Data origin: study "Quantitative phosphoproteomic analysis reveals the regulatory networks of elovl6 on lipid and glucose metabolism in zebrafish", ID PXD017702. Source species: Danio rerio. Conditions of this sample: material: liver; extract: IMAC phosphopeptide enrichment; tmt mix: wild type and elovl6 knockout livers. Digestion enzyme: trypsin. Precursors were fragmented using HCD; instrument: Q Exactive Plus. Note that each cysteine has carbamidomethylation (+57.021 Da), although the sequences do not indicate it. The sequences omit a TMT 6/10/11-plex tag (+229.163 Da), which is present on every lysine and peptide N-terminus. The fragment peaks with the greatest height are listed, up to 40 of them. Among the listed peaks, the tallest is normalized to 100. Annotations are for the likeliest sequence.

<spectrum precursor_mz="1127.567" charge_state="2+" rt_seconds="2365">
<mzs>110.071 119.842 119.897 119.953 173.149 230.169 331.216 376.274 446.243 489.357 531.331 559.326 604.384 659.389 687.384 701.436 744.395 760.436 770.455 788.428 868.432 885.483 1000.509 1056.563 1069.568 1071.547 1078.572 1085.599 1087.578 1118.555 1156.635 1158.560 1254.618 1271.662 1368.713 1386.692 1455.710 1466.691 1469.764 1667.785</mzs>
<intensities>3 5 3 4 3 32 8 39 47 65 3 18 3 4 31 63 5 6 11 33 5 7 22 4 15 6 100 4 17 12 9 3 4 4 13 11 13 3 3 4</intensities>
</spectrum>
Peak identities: {"1078.572": "parent-H3PO4++", "489.357": "y2", "701.436": "y4", "446.243": "b2", "376.274": "y1", "788.428": "b5", "230.169": "intact tag", "687.384": "b4", "1000.509": "b7", "559.326": "b3", "1368.713": "y11-H3PO4", "1455.710": "b12-H3PO4", "1118.555": "parent-H2O++", "1386.692": "b11", "770.455": "y5-H3PO4", "1156.635": "y9-H3PO4", "331.216": "b1", "885.483": "b6", "760.436": "a5", "1071.547": "b8", "868.432": "y5", "659.389": "a4", "1667.785": "b14-H3PO4", "1254.618": "y9", "1271.662": "b10", "1085.599": "y8-H3PO4", "1469.764": "y12-H3PO4", "531.331": "a3", "604.384": "y3", "1466.691": "y11"}
Putative peptide: TDIQTPDASLDS(ph)PDLK 99%
Theoretical neutral mass: 2253.1183 Da; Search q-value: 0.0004; Protein's organism: Danio rerio